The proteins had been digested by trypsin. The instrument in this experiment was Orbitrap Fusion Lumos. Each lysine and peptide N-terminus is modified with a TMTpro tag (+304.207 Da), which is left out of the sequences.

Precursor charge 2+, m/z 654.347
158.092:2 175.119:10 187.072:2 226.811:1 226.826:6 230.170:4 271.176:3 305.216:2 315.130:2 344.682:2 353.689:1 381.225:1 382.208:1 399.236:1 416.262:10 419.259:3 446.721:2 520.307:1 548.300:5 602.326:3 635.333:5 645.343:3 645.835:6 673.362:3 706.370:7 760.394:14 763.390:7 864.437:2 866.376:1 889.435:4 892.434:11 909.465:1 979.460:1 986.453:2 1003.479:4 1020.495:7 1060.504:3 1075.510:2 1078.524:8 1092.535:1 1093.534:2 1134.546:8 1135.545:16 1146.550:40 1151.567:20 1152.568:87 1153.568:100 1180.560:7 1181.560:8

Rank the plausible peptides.
NESAGEQLR, 99%

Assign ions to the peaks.
158.092 [y1-NH3]; 175.119 [y1]; 271.176 [y2-NH3]; 305.216 [cleaved tag]; 315.130 [int(GEQ)]; 399.236 [y3-NH3]; 416.262 [y3]; 419.259 [b1]; 520.307 [a2]; 548.300 [b2]; 602.326 [y5]; 635.333 [b3]; 645.343 [prec-H2O++]; 645.835 [prec-NH3++]; 673.362 [y6]; 706.370 [b4]; 760.394 [y7]; 763.390 [b5]; 864.437 [a6]; 889.435 [y8]; 892.434 [b6]; 1020.495 [b7]

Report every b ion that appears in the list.
b1, b2, b3, b4, b5, b6 and b7.

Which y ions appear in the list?
y1, y3, y5, y6, y7 and y8.